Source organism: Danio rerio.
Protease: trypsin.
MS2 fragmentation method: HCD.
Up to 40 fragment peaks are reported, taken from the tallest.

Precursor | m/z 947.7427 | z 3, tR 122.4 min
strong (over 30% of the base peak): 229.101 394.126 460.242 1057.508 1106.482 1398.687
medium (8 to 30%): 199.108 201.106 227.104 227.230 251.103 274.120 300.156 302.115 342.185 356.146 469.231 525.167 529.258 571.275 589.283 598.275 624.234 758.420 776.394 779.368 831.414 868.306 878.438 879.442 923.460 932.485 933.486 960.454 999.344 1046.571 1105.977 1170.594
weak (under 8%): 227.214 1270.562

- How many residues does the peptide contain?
  24 amino acid residues.

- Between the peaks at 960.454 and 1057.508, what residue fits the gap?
  The observed gap, 97.054, agrees with the residue mass of proline (P), 97.053.

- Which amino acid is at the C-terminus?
  Residue: lysine (K).

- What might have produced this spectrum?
  DYDMVDEMSEEVPMIPEEIEPSEK
Chance of being right: 0.99

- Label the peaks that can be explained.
  199.108 [int(PE-CO)], 201.106 [int(PM-CO)], 227.104 [int(PE)], 229.101 [int(PM)], 251.103 [a2+], 342.185 [int(PMI)], 356.146 [int(PEE)], 394.126 [b3+], 460.242 [y4+], 469.231 [int(IPEE)], 525.167 [b4+], 529.258 [y9++], 571.275 [y5-H2O+], 589.283 [y5+], 598.275 [int(PEEIE)], 624.234 [b5+], 831.414 [y7+], 868.306 [b7+], 960.454 [y8+], 999.344 [b8+], 1057.508 [y9+], 1170.594 [y10+], 1398.687 [y12+]